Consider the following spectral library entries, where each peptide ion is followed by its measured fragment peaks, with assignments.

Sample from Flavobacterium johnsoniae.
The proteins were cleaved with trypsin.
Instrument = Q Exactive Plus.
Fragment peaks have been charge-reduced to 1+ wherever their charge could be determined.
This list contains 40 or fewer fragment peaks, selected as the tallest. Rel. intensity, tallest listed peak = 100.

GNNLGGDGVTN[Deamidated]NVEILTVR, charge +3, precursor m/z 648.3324
136.076 8
147.113 6
172.071 18 b2
175.119 15 y1
185.165 5
187.144 8 int. LT-CO
199.181 14 int. IL-CO
201.123 7 int. VT
211.119 4
215.139 9 int. LT
227.176 6 int. IL
230.077 15 int. N[Deamidated]N
239.113 12
256.163 6
258.119 6 a3
269.089 7 b3-NH3
274.187 7 y2
286.113 16 b3
331.124 9 int. TN[Deamidated]N
352.199 4
358.171 8
371.203 8 a4
375.235 25 y3
399.196 8 b4
437.290 9
447.273 4
465.282 14
488.319 46 y4
601.404 56 y5
631.354 7
730.446 100 y6
749.323 6
750.307 6
767.348 8
829.515 36 y7
913.497 18
943.552 13 y8
1058.582 28 y9
1159.631 31 y10
1753.883 7
Estimated confidence: high
Close rivals: GNNLGGDGVTNN[Deamidated]VEILTVR, very low